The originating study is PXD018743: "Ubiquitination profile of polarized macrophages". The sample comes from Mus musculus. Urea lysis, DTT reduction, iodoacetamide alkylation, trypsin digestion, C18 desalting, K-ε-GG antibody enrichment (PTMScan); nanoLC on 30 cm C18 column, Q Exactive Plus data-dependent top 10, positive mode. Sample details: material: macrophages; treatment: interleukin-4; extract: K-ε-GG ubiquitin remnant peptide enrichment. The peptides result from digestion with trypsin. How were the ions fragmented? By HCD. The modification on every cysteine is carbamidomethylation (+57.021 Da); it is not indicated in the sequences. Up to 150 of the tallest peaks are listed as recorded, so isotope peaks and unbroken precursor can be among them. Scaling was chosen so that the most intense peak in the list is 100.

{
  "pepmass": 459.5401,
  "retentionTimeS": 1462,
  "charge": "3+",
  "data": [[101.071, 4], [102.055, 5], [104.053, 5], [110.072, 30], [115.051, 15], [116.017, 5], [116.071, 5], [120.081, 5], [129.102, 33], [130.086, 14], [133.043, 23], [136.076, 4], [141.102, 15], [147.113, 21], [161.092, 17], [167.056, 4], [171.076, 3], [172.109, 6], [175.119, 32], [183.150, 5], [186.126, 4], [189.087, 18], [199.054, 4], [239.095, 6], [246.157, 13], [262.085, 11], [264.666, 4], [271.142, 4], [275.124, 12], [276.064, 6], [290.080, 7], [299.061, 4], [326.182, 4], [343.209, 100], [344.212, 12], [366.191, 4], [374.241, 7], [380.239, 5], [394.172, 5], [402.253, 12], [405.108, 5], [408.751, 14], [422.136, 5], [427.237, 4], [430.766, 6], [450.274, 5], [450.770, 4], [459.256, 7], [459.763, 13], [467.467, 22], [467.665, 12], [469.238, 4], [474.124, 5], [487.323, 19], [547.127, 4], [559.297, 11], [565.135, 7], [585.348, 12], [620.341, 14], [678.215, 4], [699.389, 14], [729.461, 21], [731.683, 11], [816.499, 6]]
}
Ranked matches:
#1 CEDCLNK(gg)PAR (firm)
Formula: C53H89N19O20S2; Theoretical neutral mass: 1375.5973 Da; Explained intensity: 36%; Cleavages seen: 8 of 9; Protein: Meiosis regulator and mRNA stability factor 1 (Marf1, Q8BJ34); Location: 270-279; Species: Mus musculus; Precursor neutral mass: 1375.598 Da; Residues the ladder does not order: C1-E2
Identified fragments:
| m/z | ion |
|---|---|
| 102.055 | immonium E |
| 133.043 | a1 |
| 172.109 | y3 2+ |
| 175.119 | y1 |
| 246.157 | y2 |
| 262.085 | a2 |
| 290.080 | b2 |
| 326.182 | y3-NH3 |
| 343.209 | y3 |
| 344.212 | y3 isotope |
| 405.108 | b3 |
| 547.127 | b4-H2O |
| 565.135 | b4 |
| 585.348 | y4 |
| 678.215 | b5 |
| 699.389 | y5 |